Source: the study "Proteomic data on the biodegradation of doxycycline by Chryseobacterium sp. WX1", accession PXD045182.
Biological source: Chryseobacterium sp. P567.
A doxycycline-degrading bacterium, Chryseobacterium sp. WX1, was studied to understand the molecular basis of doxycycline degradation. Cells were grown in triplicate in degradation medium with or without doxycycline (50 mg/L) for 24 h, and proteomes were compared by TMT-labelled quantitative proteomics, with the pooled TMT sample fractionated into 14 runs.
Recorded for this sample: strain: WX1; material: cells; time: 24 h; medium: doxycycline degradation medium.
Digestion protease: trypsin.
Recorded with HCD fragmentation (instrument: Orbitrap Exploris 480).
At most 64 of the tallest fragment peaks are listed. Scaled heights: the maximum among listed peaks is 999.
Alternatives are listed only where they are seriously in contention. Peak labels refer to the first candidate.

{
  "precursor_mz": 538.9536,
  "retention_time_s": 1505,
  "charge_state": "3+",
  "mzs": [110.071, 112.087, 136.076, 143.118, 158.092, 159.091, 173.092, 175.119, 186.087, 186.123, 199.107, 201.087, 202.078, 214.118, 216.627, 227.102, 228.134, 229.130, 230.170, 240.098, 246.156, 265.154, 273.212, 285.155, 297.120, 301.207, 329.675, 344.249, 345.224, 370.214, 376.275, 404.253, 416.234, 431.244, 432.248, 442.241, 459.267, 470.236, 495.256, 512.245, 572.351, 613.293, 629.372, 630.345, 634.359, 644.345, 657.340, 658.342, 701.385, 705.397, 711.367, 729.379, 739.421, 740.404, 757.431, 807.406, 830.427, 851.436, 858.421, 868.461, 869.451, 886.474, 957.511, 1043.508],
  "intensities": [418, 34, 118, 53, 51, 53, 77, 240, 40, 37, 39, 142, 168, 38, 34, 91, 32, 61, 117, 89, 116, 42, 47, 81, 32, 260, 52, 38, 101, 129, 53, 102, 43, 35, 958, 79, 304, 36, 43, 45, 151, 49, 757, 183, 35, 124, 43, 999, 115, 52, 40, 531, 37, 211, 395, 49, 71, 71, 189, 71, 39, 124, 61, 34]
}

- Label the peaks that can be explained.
  175.119: y1, 246.156: y2, 345.224: y3, 459.267: y4, 572.351: y5, 629.372: y6, 757.431: y7, 886.474: y8, 957.511: y9, 301.207: b1, 432.248: b2, 658.342: b4, 729.379: b5, 858.421: b6, 1043.508: b8, 158.092: y1-NH3, 229.130: y2-NH3, 442.241: y4-NH3, 740.404: y7-NH3, 868.461: y8-H2O, 869.451: y8-NH3, 711.367: b5-H2O, 273.212: a1, 404.253: a2, 630.345: a4, 701.385: a5, 830.427: a6, 173.092: internal EA-CO, 186.087: internal QG, 186.123: internal NV-CO, 199.107: internal PE-CO, 201.087: internal EA, 214.118: internal NV, 227.102: internal PE, 228.134: internal LN, 285.155: internal GLN, 112.087: imm. R-NH3, 230.170: cleaved tag

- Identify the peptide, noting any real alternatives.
  (+229.16)-AMPEAEQGLNVAR
Conf.: very high

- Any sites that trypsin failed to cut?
  Missed cleavages: none.

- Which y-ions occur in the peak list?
  y1, y2, y3, y4, y5, y6, y7, y8 and y9.

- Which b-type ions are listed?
  b1, b2, b4, b5, b6 and b8.